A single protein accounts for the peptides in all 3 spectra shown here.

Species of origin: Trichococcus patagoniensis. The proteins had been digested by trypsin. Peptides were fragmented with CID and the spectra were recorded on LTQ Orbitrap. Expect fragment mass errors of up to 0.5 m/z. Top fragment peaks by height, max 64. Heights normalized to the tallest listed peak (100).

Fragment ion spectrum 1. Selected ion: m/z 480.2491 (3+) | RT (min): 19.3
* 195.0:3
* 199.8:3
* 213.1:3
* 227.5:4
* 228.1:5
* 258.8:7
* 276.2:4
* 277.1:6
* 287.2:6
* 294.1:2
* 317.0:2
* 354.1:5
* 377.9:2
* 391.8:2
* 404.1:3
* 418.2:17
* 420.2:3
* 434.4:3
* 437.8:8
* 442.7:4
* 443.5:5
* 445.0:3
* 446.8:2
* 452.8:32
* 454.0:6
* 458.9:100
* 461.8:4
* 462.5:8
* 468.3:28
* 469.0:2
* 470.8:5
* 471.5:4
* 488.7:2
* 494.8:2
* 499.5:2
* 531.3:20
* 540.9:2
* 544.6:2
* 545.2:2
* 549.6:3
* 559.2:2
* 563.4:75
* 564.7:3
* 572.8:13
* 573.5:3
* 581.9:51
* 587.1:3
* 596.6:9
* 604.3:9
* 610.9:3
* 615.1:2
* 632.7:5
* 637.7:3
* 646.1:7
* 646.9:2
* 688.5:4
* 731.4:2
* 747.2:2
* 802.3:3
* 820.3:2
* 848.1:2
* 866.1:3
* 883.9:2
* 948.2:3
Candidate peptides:
* M(+15.99)ETIIM(+15.99)DGKGLAK, 99%
Fragment annotation: y_6++ = 287.2, y_7 +D = 688.5, y_8++ +M(+15.99) = 418.2, y_10++ +II = 531.3, y_11++ +T = 581.9, b_2 +M(+15.99)E = 277.1, b_5 +TII = 604.3, y_11-H2O++ = 572.8

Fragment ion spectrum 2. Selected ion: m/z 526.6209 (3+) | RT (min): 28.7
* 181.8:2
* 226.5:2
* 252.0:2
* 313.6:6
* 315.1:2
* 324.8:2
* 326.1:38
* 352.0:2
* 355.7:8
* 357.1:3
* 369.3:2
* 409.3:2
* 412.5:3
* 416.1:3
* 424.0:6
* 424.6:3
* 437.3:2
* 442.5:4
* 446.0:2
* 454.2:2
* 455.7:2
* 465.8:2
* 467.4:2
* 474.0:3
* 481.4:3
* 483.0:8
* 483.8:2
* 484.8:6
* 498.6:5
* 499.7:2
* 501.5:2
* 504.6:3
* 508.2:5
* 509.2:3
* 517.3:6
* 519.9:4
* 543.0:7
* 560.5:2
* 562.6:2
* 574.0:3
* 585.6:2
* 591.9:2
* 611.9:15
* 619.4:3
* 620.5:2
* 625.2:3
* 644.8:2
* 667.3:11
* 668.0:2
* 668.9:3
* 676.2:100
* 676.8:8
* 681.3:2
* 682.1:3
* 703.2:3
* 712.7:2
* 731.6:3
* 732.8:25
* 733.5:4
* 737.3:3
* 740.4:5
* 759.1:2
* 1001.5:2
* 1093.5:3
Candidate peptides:
* ILEEYNIELEGKK, 99%
Fragment annotation: y_5 = 574.0, y_6 +E = 703.2, y_6++ = 352.0, y_10++ = 611.9, y_11++ +E = 676.2, y_12++ +L = 732.8, b_3 +ILE = 355.7, b_4 +E = 484.8, y_11-H2O++ = 667.3

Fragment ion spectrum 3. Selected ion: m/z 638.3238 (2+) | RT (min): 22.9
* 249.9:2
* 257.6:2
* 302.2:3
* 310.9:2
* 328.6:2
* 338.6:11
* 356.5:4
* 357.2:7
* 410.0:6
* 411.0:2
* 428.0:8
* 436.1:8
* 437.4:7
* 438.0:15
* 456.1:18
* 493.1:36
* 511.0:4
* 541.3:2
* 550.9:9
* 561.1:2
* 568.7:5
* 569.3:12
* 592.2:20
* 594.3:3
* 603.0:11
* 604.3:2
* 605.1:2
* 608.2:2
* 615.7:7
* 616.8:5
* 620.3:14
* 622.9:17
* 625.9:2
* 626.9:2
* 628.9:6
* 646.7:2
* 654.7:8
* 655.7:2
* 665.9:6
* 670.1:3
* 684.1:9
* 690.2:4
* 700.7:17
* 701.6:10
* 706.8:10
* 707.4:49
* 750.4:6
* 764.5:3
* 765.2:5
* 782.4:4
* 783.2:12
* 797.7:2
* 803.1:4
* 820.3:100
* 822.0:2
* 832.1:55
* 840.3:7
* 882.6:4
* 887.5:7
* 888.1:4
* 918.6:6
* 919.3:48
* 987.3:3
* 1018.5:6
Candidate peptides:
* EGAVVIDVGM(+15.99)NR, 99%
Fragment annotation: y_3 +M(+15.99)NR = 436.1, y_4 +G = 493.1, y_5 +V = 592.2, y_6 +D = 707.4, y_7 +I = 820.3, y_8 +V = 919.3, y_9 +V = 1018.5, b_4 = 357.2, b_5 +V = 456.1, b_6 +I = 569.3, b_7 +D = 684.1, b_8 +V = 783.2, b_9 +G = 840.3, b_10 +M(+15.99) = 987.3, y_6-NH3 = 690.2, b_5-H2O = 438.0, a_5 = 428.0

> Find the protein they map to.
Bifunctional protein FolD (folD, A0A2T5IKH1).

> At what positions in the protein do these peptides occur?
METIIMDGKGLAK (1-13), ILEEYNIELEGKK (148-160), EGAVVIDVGMNR (222-233).

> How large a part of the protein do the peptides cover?
The peptides cover 38 of the 279 residues, i.e. 14%.